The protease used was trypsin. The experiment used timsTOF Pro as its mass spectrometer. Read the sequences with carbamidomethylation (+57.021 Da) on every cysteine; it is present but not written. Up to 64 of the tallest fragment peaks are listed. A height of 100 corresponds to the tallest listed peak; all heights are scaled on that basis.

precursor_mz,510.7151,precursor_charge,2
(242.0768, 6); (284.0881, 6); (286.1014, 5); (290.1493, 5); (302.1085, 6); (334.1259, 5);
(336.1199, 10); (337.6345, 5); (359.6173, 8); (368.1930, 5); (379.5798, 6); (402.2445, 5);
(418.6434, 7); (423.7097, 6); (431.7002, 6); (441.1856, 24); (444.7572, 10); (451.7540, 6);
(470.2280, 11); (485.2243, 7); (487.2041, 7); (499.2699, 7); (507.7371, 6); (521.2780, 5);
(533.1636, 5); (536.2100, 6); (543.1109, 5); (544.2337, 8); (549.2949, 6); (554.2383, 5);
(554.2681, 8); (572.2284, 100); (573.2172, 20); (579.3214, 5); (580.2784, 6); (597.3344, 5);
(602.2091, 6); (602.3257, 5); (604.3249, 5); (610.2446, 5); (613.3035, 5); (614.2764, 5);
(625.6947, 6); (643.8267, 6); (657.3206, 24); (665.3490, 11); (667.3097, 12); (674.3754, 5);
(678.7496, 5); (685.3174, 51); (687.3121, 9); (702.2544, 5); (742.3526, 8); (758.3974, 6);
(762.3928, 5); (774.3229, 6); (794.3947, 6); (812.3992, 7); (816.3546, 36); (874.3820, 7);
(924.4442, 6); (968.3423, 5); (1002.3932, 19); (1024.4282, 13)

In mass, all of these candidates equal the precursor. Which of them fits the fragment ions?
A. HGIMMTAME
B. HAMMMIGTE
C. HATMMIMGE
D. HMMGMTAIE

Select C (HATMMIMGE).

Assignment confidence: 0.90
Fragment assignments:
572.23  b5
685.32  b6
816.35  b7
657.32  a6
441.19  b4
667.31  b6-H2O
336.12  y3
544.23  a5